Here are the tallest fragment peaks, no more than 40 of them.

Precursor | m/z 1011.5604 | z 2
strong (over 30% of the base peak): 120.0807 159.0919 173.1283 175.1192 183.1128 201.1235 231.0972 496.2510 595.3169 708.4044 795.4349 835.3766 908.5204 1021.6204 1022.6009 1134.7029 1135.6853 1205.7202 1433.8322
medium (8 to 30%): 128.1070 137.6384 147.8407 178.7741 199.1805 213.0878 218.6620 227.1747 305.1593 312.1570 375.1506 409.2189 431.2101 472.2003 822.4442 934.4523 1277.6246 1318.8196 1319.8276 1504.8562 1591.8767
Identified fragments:
  795.4349 y7
  908.5204 y8
  1134.7029 y10
  1021.6204 y9
  1205.7202 y11
  175.1192 y1
  120.0807 immonium F
  496.2510 y4
  183.1128 b2-H2O
  231.0972 int(TE)
  201.1235 b2
  1433.8322 y13
  173.1283 a2
  595.3169 y5
  708.4044 y6
  312.1570 b3-H2O
  1504.8562 y14
  213.0878 int(TE-H2O)
  1591.8767 y15
  305.1593 y2-NH3
  1319.8276 y12 isotope
  1318.8196 y12
  199.1805 int(LL-CO)
  227.1747 int(LL)
  375.1506 int(TSAD)
  409.2189 y3
  431.2101 b4
Potential peptides:
* VTETSADLALLLSLVSSFR (prob. 0.99)
Modifications: none
Theoretical neutral mass: 2021.1045 Da
Intensity explained: 77%
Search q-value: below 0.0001
Taxon: Proteus mirabilis

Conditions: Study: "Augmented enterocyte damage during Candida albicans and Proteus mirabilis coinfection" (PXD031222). Organisms in this study: Candida albicans and Proteus mirabilis HI4320. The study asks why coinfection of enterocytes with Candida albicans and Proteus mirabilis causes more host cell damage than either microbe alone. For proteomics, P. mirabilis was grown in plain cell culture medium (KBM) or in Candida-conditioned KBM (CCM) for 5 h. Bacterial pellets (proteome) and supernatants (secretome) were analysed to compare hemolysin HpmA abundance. Conditions of this sample: strain: HI4320; medium: KBM cell culture medium; treatment: none (unconditioned medium); time: 5 h. The sample was digested using trypsin. The data come from Q Exactive HF.